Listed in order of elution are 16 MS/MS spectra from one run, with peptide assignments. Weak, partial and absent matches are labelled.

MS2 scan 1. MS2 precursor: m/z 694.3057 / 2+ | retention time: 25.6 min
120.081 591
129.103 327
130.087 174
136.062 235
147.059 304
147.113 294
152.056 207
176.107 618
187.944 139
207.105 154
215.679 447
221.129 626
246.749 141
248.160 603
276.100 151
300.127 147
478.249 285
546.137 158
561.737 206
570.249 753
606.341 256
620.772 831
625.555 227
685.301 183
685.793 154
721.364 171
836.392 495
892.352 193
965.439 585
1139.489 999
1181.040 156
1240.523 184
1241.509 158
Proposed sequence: FTC[Propionamide]EDDKTETK
Chance of being right: 90%
Formula: C57H90N14O24S | Precursor error: -0.3 ppm | Bond coverage: 9 of 10 | Taxon: Segatella baroniae
Peak labels:
- 147.113: y1
- 248.160: y2
- 478.249: y4
- 606.341: y5
- 721.364: y6
- 836.392: y7
- 965.439: y8
- 1139.489: y9
- 570.249: y9++
- 1240.523: y10
- 620.772: y10++
- 1241.509: b10
- 129.103: y1-H2O
- 130.087: y1-NH3
- 561.737: y9-NH3++
- 892.352: b7-H2O
- 221.129: a2
- 685.301: precursor-H2O++
- 685.793: precursor-NH3++
- 276.100: internal TC[Propionamide]
- 120.081: imm(F)

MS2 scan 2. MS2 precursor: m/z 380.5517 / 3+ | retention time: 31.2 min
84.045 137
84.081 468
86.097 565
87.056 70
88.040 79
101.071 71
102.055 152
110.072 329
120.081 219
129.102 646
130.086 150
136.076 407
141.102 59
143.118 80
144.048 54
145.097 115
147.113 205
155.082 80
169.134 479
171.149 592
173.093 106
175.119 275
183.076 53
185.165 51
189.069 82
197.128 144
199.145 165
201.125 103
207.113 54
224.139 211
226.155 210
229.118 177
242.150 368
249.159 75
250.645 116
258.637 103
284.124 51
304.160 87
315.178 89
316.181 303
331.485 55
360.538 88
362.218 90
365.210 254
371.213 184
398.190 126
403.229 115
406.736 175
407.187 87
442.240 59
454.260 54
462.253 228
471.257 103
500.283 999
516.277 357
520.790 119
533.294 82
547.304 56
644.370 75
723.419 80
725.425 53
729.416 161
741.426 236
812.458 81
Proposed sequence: VVEAPKP[Oxidation]VER
Chance of being right: 60%
Competing matches: VVEAP[Oxidation]KPVER [10%]
Localization is not certain.
Peak labels for the leading candidate:
- 175.119: y1
- 304.160: y2
- 403.229: y3
- 516.277: y4
- 258.637: y4++
- 644.370: y5
- 741.426: y6
- 371.213: y6++
- 812.458: y7
- 406.736: y7++
- 471.257: y8++
- 520.790: y9++
- 199.145: b2
- 723.419: y6-H2O
- 362.218: y6-H2O++
- 462.253: y8-H2O++
- 171.149: a2
- 84.045: imm(E-H2O)
- 84.081: imm(K-NH3)
- 102.055: imm(E)

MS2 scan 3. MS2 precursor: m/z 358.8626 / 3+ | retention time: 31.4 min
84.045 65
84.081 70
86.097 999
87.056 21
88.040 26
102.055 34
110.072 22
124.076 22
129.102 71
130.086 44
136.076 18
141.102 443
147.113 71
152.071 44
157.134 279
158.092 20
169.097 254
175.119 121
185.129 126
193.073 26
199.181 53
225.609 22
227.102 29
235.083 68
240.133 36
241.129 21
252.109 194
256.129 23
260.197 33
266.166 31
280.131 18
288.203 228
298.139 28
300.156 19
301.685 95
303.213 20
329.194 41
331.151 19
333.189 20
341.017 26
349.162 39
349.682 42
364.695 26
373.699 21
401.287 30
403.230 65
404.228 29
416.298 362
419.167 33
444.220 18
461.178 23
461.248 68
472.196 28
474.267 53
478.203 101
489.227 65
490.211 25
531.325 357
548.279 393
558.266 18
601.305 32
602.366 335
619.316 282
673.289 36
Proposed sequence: TREGNDLIR selected as M+1
Chance of being right: 80%
Peak labels:
- 175.119: y1
- 288.203: y2
- 401.287: y3
- 444.220: b4
- 558.266: b5
- 673.289: b6
- 158.092: y1-NH3
- 241.129: b2-NH3
- 84.045: imm(E-H2O)
- 86.097: imm(L/I)
- 87.056: imm(N)
- 88.040: imm(D)
- 102.055: imm(E)

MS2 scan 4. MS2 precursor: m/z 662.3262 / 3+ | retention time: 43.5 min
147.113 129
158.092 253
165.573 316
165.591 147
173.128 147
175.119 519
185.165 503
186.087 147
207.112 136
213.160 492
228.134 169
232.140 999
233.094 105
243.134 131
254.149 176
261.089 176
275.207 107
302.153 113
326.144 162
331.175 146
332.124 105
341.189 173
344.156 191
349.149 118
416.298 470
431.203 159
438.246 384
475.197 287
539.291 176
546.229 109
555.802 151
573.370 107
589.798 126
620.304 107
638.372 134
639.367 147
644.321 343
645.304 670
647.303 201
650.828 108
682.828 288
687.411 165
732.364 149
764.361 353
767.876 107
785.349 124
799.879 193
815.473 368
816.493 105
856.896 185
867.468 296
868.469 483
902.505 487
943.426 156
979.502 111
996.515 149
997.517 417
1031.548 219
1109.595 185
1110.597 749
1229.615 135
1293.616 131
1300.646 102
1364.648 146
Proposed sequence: ASLNAYADM[Oxidation]ESGANANLKK selected as M+1
Chance of being right: 90%
Formula: C82H134N24O31S | Bond coverage: 13 of 18 | Taxon: Segatella baroniae
Peak labels:
- 147.113: y1
- 275.207: y2
- 573.370: y5
- 687.411: y6
- 815.473: y8
- 902.505: y9
- 1031.548: y10
- 589.798: y11++
- 1293.616: y12
- 647.303: y12++
- 1364.648: y13
- 682.828: y13++
- 764.361: y14++
- 799.879: y15++
- 856.896: y16++
- 620.304: b6
- 1229.615: y12-CH4SO
- 1300.646: y13-CH4SO
- 650.828: y13-CH4SO++
- 732.364: y14-CH4SO++
- 767.876: y15-CH4SO++
- 254.149: b3-H2O
- 349.149: internal NAY

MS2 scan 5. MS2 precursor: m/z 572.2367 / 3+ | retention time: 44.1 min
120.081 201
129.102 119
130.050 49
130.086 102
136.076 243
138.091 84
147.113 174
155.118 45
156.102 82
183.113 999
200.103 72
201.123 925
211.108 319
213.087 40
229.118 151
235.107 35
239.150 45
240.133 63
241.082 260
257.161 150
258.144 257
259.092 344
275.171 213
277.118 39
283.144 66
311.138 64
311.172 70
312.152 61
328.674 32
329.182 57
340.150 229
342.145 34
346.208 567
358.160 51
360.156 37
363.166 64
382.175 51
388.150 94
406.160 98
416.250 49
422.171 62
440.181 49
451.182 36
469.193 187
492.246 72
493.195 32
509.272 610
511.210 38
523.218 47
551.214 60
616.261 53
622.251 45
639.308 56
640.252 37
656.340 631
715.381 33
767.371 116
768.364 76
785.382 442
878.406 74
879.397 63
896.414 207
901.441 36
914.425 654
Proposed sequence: unassigned

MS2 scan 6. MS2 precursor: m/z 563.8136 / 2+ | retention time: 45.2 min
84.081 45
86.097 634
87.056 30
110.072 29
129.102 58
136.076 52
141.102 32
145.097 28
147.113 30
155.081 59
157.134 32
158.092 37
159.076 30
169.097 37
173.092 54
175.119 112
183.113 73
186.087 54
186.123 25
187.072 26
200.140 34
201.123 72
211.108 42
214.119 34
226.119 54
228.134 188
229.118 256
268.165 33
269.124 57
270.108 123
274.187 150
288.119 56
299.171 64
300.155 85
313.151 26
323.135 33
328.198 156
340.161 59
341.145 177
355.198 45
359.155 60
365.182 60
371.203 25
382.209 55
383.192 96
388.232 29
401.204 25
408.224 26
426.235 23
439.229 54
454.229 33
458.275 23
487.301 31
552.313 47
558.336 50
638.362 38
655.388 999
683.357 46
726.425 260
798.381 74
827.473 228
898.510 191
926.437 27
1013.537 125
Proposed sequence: IN[Deamidated]ATAPAVNVR
Chance of being right: 99%
Formula: C48H83N15O16 | Precursor error: -1.4 ppm | Bond coverage: 10 of 10 | Taxon: Segatella baroniae
Peak labels:
- 175.119: y1
- 274.187: y2
- 388.232: y3
- 487.301: y4
- 558.336: y5
- 655.388: y6
- 328.198: y6++
- 726.425: y7
- 827.473: y8
- 898.510: y9
- 1013.537: y10
- 229.118: b2
- 300.155: b3
- 401.204: b4
- 158.092: y1-NH3
- 371.203: y3-NH3
- 638.362: y6-NH3
- 211.108: b2-H2O
- 383.192: b4-H2O
- 454.229: b5-H2O
- 201.123: a2
- 141.102: internal AP-CO
- 145.097: internal AT-CO
- 155.081: internal AT-H2O
- 159.076: internal N[Deamidated]A-CO
- 169.097: internal AP
- 173.092: internal AT
- 186.123: internal VN-CO
- 187.072: internal N[Deamidated]A
- 214.119: internal VN
- 268.165: internal PAV
- 270.108: internal N[Deamidated]AT-H2O
- 288.119: internal N[Deamidated]AT
- 359.155: internal N[Deamidated]ATA
- 382.209: internal PAVN
- 86.097: imm(L/I)
- 87.056: imm(N)

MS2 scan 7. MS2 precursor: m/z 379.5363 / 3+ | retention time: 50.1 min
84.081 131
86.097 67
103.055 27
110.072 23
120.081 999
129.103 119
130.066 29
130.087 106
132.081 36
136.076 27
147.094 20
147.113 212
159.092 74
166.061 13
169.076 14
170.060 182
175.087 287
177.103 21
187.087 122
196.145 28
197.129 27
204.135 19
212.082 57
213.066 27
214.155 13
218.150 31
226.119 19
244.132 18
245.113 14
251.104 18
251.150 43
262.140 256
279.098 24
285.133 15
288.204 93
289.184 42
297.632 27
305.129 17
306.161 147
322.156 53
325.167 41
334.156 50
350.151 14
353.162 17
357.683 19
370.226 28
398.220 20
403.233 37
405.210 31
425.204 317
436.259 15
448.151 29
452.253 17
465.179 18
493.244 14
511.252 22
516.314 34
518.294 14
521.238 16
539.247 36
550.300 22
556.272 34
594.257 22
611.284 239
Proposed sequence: IHFSTGGFAAK selected as M+1
Chance of being right: 90%
Formula: C53H78N14O14 | Bond coverage: 7 of 10 | Taxon: Segatella baroniae
Peak labels:
- 147.113: y1
- 218.150: y2
- 289.184: y3
- 436.259: y4
- 550.300: y6
- 251.150: b2
- 398.220: b3
- 129.103: y1-H2O
- 130.087: y1-NH3
- 370.226: a3
- 84.081: imm(K-NH3)
- 86.097: imm(L/I)
- 110.072: imm(H)
- 120.081: imm(F)

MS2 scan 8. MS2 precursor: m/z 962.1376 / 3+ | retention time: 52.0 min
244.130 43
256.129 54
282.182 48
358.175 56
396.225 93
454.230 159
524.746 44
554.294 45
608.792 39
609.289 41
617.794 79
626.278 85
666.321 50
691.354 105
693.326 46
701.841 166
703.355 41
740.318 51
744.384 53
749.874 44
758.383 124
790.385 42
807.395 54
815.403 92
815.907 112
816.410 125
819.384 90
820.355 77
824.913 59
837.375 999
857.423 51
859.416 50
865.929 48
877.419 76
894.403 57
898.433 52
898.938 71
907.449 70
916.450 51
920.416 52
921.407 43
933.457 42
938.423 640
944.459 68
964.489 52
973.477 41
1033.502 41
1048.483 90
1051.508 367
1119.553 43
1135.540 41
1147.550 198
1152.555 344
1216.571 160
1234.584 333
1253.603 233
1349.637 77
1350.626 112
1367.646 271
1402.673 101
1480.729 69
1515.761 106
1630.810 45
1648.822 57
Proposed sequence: DKNPVHQNDVSPALNTTLTPNGDGSYK selected as M+2
Chance of being right: 99%
Formula: C122H192N36O45 | Bond coverage: 19 of 26 | Taxon: Segatella baroniae
Peak labels:
- 454.230: y4
- 626.278: y6
- 740.318: y7
- 837.375: y8
- 938.423: y9
- 1051.508: y10
- 1152.555: y11
- 1253.603: y12
- 1367.646: y13
- 1480.729: y14
- 1648.822: y16
- 824.913: y16++
- 244.130: b2
- 358.175: b3
- 554.294: b5
- 691.354: b6
- 933.457: b8
- 1048.483: b9
- 524.746: b9++
- 1147.550: b10
- 1234.584: b11
- 617.794: b11++
- 666.321: b12++
- 1402.673: b13
- 701.841: b13++
- 1515.761: b14
- 758.383: b14++
- 815.403: b15++
- 865.929: b16++
- 916.450: b17++
- 820.355: y8-NH3
- 920.416: y9-H2O
- 1033.502: y10-H2O
- 1349.637: y13-H2O
- 1350.626: y13-NH3
- 1630.810: y16-H2O
- 815.907: y16-H2O++
- 1216.571: b11-H2O
- 608.792: b11-H2O++
- 693.326: b13-NH3++
- 749.874: b14-NH3++
- 857.423: b16-NH3++
- 907.449: b17-H2O++
- 964.489: b18-NH3++
- 1119.553: a10
- 256.129: internal SPA
- 282.182: internal PAL
- 396.225: internal PALN
- 609.289: b11-H2O++ isotope
- 816.410: y16-H2O++ isotope

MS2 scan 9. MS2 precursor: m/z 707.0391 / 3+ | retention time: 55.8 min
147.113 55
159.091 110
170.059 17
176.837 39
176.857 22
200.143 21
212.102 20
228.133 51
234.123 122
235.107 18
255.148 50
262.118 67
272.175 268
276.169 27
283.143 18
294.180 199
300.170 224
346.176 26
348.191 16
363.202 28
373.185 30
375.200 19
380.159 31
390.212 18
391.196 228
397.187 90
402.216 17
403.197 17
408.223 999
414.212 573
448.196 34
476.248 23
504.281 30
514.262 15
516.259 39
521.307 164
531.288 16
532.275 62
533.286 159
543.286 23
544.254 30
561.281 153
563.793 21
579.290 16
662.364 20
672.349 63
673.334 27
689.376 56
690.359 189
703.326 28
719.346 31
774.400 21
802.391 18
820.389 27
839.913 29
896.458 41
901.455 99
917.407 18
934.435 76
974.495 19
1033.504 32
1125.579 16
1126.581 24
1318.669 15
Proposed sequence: VAGVLMTQTSTKPGAEMQIR selected as M+1
Chance of being right: 85%
Formula: C89H156N26O29S2 | Bond coverage: 7 of 19 | Taxon: Segatella baroniae
Peak labels:
- 901.455: y8
- 1318.669: y12
- 774.400: y14++
- 839.913: y15++
- 896.458: y16++
- 974.495: y18++
- 228.133: b3
- 200.143: a3

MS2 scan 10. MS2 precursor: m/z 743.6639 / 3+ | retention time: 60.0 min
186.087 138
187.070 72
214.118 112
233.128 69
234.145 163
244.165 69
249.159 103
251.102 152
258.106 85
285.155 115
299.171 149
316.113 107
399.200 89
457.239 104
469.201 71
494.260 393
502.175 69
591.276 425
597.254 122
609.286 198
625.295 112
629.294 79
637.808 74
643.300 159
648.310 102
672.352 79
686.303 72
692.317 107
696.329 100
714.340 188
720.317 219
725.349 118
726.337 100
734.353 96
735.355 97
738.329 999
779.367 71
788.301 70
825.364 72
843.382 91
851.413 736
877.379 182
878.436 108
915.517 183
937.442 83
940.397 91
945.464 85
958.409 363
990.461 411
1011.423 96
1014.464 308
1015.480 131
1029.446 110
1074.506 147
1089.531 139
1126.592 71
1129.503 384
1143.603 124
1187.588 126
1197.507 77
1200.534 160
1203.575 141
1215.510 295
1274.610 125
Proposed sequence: VATGQGEAEDAADYIES[Formyl]PYSK
Chance of being right: 90%
Formula: C95H141N23O39 | Precursor error: -2.6 ppm | Bond coverage: 13 of 20 | Taxon: Segatella baroniae
Peak labels:
- 234.145: y2
- 494.260: y4
- 609.286: y5
- 738.329: y6
- 851.413: y7
- 1129.503: y9
- 1200.534: y10
- 457.239: b5
- 643.300: b7
- 714.340: b8
- 843.382: b9
- 958.409: b10
- 1029.446: b11
- 1215.510: b13
- 591.276: y5-H2O
- 720.317: y6-H2O
- 625.295: b7-H2O
- 696.329: b8-H2O
- 825.364: b9-H2O
- 940.397: b10-H2O
- 1197.507: b13-H2O
- 244.165: a3
- 186.087: internal GQ
- 187.070: internal GE
- 251.102: internal YS
- 258.106: internal GEA
- 316.113: internal AED

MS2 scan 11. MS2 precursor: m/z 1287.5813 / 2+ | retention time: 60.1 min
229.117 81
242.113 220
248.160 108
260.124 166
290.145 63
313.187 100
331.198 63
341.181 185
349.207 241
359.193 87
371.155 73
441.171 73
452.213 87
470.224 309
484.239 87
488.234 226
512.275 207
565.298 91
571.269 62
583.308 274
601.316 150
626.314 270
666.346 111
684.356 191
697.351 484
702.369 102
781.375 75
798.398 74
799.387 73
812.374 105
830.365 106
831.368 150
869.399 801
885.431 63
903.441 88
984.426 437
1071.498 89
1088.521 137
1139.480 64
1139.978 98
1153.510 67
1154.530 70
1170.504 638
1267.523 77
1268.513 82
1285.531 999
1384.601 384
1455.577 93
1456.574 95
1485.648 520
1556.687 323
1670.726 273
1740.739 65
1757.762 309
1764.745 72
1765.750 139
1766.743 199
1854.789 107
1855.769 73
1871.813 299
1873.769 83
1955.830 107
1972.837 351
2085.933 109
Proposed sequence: TGTVELTNSNATVDWDGDANYTTK selected as M+1
Chance of being right: 99%
Formula: C108H165N29O44 | Bond coverage: 20 of 23 | Taxon: Segatella baroniae
Peak labels:
- 248.160: y2
- 349.207: y3
- 512.275: y4
- 626.314: y5
- 697.351: y6
- 812.374: y7
- 869.399: y8
- 984.426: y9
- 1170.504: y10
- 1285.531: y11
- 1384.601: y12
- 1485.648: y13
- 1556.687: y14
- 1670.726: y15
- 1757.762: y16
- 1871.813: y17
- 1972.837: y18
- 2085.933: y19
- 260.124: b3
- 359.193: b4
- 488.234: b5
- 601.316: b6
- 702.369: b7
- 903.441: b9
- 1088.521: b11
- 331.198: y3-H2O
- 1267.523: y11-H2O
- 1268.513: y11-NH3
- 1740.739: y16-NH3
- 1854.789: y17-NH3
- 1955.830: y18-NH3
- 242.113: b3-H2O
- 341.181: b4-H2O
- 470.224: b5-H2O
- 583.308: b6-H2O
- 684.356: b7-H2O
- 798.398: b8-H2O
- 799.387: b8-NH3
- 885.431: b9-H2O
- 1071.498: b11-NH3
- 229.117: internal VE

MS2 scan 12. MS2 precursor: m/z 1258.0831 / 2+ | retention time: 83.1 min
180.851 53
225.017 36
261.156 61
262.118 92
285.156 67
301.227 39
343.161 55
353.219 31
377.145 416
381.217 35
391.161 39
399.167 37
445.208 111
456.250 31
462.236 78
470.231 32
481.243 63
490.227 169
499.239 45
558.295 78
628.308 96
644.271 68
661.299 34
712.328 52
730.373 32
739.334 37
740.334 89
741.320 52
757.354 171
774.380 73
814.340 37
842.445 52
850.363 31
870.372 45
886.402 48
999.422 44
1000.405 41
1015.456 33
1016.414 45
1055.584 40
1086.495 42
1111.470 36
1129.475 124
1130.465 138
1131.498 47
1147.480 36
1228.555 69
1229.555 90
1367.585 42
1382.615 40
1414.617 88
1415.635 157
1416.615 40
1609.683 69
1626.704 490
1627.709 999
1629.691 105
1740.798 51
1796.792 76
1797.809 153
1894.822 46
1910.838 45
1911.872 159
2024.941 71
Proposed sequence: FNDIINGLPDWVNEEEFGYNK selected as M+2
Chance of being right: 95%
Formula: C115H161N27O37 | Bond coverage: 16 of 20 | Taxon: Segatella baroniae
Peak labels:
- 261.156: y2
- 481.243: y4
- 628.308: y5
- 757.354: y6
- 886.402: y7
- 1015.456: y8
- 1129.475: y9
- 1228.555: y10
- 1414.617: y11
- 1626.704: y13
- 1796.792: y15
- 1910.838: y16
- 262.118: b2
- 377.145: b3
- 490.227: b4
- 774.380: b7
- 739.334: y6-H2O
- 740.334: y6-NH3
- 1111.470: y9-H2O
- 1609.683: y13-NH3
- 462.236: a4
- 285.156: internal ING
- 343.161: internal NDI
- 399.167: internal PDW
- 741.320: internal PDWVNE
- 1229.555: y10 isotope
- 1627.709: y13 isotope
- 1797.809: y15 isotope

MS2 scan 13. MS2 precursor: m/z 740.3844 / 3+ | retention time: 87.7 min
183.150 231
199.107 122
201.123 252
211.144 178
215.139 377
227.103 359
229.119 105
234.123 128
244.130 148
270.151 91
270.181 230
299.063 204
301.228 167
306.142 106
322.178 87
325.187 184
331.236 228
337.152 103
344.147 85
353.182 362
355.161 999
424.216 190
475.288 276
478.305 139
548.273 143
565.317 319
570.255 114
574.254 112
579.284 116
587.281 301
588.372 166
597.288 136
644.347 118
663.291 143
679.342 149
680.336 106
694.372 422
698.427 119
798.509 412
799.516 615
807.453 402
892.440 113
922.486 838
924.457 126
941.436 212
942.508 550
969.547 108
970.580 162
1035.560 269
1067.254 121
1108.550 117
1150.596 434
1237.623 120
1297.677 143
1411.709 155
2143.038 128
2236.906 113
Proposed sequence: ELPEQPLNFDIDLESFAIK selected as M+1
Chance of being right: 98%
Formula: C102H156N22O33 | Bond coverage: 10 of 18 | Taxon: Segatella baroniae
Peak labels:
- 331.236: y3
- 478.305: y4
- 694.372: y6
- 807.453: y7
- 922.486: y8
- 1035.560: y9
- 1150.596: y10
- 1297.677: y11
- 1411.709: y12
- 597.288: b5
- 322.178: b3-H2O
- 579.284: b5-H2O
- 215.139: a2
- 306.142: internal SFA
- 325.187: internal PLN
- 337.152: internal PEQ-H2O
- 344.147: internal DID
- 355.161: internal PEQ
- 587.281: internal PLNFD
- 679.342: internal PEQPLN

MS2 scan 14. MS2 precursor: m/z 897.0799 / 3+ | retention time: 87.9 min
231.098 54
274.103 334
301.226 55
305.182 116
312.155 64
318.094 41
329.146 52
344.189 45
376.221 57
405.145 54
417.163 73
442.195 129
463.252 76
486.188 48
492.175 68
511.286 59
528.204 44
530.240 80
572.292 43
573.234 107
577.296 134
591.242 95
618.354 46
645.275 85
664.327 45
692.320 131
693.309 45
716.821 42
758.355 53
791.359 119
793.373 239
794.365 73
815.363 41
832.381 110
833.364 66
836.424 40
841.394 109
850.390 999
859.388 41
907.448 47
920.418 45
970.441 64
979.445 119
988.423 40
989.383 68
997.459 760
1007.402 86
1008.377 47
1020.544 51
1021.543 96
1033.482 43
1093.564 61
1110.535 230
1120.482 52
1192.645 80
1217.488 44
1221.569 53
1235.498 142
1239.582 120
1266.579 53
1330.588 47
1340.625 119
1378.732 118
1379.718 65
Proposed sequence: SADMSVSDDVLDLTELFGTDNSASAK selected as M+1
Chance of being right: 99%
Formula: C111H178N28O47S | Bond coverage: 18 of 25 | Taxon: Segatella baroniae
Peak labels:
- 305.182: y3
- 376.221: y4
- 463.252: y5
- 577.296: y6
- 692.320: y7
- 793.373: y8
- 850.390: y9
- 997.459: y10
- 1110.535: y11
- 1239.582: y12
- 1340.625: y13
- 274.103: b3
- 405.145: b4
- 492.175: b5
- 591.242: b6
- 1007.402: b10
- 1120.482: b11
- 1235.498: b12
- 832.381: y9-H2O
- 833.364: y9-NH3
- 979.445: y10-H2O
- 1221.569: y12-H2O
- 573.234: b6-H2O
- 989.383: b10-H2O
- 1217.488: b12-H2O
- 1330.588: b13-H2O
- 231.098: internal TE
- 318.094: internal SDD
- 417.163: internal VSDD

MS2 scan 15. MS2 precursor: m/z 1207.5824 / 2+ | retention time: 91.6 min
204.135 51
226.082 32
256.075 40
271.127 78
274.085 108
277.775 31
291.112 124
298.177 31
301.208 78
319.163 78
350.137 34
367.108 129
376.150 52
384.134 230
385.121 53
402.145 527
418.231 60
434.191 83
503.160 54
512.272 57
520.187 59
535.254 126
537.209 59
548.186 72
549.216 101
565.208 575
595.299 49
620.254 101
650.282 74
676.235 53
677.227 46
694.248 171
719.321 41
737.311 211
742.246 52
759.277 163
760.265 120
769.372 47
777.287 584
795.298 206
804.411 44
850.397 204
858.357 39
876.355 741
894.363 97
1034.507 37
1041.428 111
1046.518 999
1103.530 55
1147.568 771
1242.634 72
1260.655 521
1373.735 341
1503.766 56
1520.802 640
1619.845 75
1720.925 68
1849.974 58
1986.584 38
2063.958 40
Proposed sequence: [Formyl]-MNQYETVFILTPVLSDEQMK
Chance of being right: 80%
Peak labels:
- 535.254: y4
- 650.282: y5
- 737.311: y6
- 850.397: y7
- 1046.518: y9
- 1147.568: y10
- 1260.655: y11
- 1373.735: y12
- 1520.802: y13
- 1720.925: y15
- 1849.974: y16
- 274.085: b2
- 402.145: b3
- 565.208: b4
- 694.248: b5
- 795.298: b6
- 894.363: b7
- 1041.428: b8
- 1242.634: y11-H2O
- 1503.766: y13-NH3
- 256.075: b2-H2O
- 384.134: b3-H2O
- 385.121: b3-NH3
- 548.186: b4-NH3
- 676.235: b5-H2O
- 677.227: b5-NH3
- 777.287: b6-H2O
- 876.355: b7-H2O
- 537.209: a4
- 298.177: internal TPV
- 512.272: internal PVLSD

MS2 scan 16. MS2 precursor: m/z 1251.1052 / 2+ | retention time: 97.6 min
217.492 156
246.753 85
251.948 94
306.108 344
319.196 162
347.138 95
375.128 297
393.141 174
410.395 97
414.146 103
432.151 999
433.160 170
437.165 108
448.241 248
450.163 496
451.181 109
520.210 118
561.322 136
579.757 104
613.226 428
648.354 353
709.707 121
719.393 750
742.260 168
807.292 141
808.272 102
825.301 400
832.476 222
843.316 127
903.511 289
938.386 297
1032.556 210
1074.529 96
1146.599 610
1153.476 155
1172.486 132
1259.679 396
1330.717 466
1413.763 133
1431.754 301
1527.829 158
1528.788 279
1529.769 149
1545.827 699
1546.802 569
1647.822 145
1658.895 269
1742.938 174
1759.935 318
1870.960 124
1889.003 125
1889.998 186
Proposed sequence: [Formyl]-NYSGYETLNTALNEAIASLETAK
Chance of being right: 90%
Formula: C108H169N27O41 | Precursor error: -0.4 ppm | Bond coverage: 19 of 22 | Taxon: Segatella baroniae
Peak labels:
- 319.196: y3
- 448.241: y4
- 561.322: y5
- 648.354: y6
- 719.393: y7
- 832.476: y8
- 903.511: y9
- 1032.556: y10
- 1146.599: y11
- 1259.679: y12
- 1330.717: y13
- 1431.754: y14
- 1545.827: y15
- 1658.895: y16
- 1759.935: y17
- 1889.003: y18
- 306.108: b2
- 393.141: b3
- 450.163: b4
- 613.226: b5
- 742.260: b6
- 843.316: b7
- 1413.763: y14-H2O
- 1528.788: y15-NH3
- 1742.938: y17-NH3
- 1870.960: y18-H2O
- 375.128: b3-H2O
- 432.151: b4-H2O
- 825.301: b7-H2O
- 938.386: b8-H2O
- 1153.476: b10-H2O
- 437.165: internal SGYE
- 451.181: internal GYET
- 1889.998: y18 isotope

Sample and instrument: The analysed material came from Segatella baroniae B14. Experimental condition: strain: B14; material: cells; medium: M2-B. Peptides were produced with trypsin as the protease. Instrument used: Q Exactive HF. Fragmentation used: HCD.